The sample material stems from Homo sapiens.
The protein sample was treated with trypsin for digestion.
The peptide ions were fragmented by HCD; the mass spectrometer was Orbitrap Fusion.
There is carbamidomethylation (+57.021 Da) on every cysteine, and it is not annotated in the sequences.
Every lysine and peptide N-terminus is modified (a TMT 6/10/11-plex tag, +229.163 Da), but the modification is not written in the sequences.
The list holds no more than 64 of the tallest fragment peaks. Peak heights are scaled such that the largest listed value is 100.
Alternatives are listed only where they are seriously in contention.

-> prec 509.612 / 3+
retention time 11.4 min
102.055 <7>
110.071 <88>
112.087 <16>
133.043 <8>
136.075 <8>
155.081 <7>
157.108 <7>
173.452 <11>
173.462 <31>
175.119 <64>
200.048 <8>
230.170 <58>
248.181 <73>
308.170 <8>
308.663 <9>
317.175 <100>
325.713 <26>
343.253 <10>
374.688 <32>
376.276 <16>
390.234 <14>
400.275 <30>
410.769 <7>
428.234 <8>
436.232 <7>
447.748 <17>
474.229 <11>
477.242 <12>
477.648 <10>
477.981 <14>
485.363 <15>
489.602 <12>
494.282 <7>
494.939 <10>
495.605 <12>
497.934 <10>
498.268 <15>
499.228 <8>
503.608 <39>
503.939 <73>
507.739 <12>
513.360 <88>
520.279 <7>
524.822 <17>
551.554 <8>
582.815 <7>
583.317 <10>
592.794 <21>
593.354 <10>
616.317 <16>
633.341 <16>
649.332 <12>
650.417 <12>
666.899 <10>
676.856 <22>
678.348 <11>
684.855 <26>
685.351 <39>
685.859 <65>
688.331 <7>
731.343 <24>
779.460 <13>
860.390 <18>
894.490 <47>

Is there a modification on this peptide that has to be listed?
Negative.

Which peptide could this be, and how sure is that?
1. LGIHEDSTNRR (0.99)

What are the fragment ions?
y1+ = 175.119, y5+ = 633.341, y5++ = 317.175, y6++ = 374.688, y8++ = 507.739, y10++ = 592.794, b1+ = 343.253, b2+ = 400.275, b3+ = 513.360, b4+ = 650.417, b4++ = 325.713, b5+ = 779.460, b5++ = 390.234, b6+ = 894.490, b6++ = 447.748, b10++ = 676.856, y1-H2O+ = 157.108, y3-NH3+ = 428.234, y5-NH3+ = 616.317, y5-H2O++ = 308.170, y5-NH3++ = 308.663, y6-NH3+ = 731.343, y7-NH3+ = 860.390, y8-NH3++ = 499.228, a3+ = 485.363, precursor-H2O+++ = 503.608, precursor-NH3+++ = 503.939, imm. E = 102.055, imm. H = 110.071, imm. R-NH3 = 112.087, tag ion = 230.170

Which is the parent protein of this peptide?
Heat shock protein HSP 90-beta (HSP90AB1, P08238), residues 439 to 449.

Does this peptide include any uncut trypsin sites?
Count: 1. Location: after R10.

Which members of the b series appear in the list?
b1, b2, b3, b4, b5, b6 and b10.